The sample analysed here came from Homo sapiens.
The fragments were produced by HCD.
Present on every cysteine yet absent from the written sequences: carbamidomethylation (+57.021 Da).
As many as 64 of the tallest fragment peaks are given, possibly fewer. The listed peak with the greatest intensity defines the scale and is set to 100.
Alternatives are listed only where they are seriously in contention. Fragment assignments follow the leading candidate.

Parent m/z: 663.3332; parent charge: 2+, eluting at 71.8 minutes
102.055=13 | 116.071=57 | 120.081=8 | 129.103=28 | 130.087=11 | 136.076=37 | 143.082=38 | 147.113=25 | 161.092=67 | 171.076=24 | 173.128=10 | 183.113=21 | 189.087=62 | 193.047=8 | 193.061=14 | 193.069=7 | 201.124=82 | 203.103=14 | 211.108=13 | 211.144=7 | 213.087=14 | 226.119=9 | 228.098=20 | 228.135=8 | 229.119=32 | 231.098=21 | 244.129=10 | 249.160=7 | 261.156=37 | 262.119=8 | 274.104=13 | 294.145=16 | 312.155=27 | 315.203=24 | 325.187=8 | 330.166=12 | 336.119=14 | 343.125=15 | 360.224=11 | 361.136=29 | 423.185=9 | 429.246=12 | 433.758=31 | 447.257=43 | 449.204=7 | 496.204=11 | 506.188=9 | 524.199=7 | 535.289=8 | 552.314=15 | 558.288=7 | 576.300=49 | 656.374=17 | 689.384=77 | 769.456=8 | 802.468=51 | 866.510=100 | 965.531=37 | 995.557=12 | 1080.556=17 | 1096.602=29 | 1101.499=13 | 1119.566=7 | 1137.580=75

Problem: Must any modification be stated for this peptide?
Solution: The answer is yes: deamidation on N4.

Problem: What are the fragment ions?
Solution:
m/z 147.11: y1
m/z 261.16: y2
m/z 360.22: y3
m/z 447.26: y4
m/z 576.30: y5
m/z 689.38: y6
m/z 802.47: y7
m/z 965.53: y8
m/z 1080.56: y9
m/z 1137.58: y10
m/z 189.09: b2
m/z 361.14: b4
m/z 524.20: b5
m/z 129.10: y1-H2O
m/z 130.09: y1-NH3
m/z 244.13: y2-NH3
m/z 429.25: y4-H2O
m/z 558.29: y5-H2O
m/z 1119.57: y10-H2O
m/z 171.08: b2-H2O
m/z 228.10: b3-H2O
m/z 343.13: b4-H2O
m/z 506.19: b5-H2O
m/z 161.09: a2
m/z 496.20: a5
m/z 274.10: internal-TGN[Deamidated]
m/z 336.12: internal-GN[Deamidated]Y
m/z 449.20: internal-GN[Deamidated]YL
m/z 102.06: Imm-E
m/z 136.08: Imm-Y

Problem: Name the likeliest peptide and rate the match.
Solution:
1) STGN[Deamidated]YLLESVNK - high
Likely co-fragmented peptide: EVTEPLNLNPAK/2 at m/z 662.86, with b2 229.12, y3 315.20, b3 330.17, y6 656.37, y7 769.46, y8 866.51, y9 995.56, y10 1096.60